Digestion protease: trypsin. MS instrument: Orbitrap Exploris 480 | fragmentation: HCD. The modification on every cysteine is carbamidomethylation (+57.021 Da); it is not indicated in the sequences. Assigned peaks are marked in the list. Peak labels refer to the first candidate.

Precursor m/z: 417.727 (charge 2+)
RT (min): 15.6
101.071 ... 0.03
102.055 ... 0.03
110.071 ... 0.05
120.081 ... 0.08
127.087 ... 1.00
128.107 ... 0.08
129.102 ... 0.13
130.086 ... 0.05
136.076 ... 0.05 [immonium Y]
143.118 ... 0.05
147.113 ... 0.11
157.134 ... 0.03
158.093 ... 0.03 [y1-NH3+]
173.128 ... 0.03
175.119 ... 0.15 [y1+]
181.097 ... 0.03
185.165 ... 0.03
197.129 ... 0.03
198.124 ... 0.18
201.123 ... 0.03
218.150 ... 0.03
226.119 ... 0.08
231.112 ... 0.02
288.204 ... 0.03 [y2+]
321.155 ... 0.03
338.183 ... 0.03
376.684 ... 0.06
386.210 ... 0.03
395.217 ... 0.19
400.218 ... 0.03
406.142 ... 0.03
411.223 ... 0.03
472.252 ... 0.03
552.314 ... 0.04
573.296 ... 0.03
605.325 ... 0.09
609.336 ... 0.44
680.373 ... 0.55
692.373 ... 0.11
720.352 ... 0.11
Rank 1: TAPNYLR
Assignment confidence: 0.35
Lower-ranked matches: ATNPYLR 0.15; IDDVMLK as its M+1 isotope 0.15
More than one sequence is compatible with the scan.
Neutral mass: 833.439 Da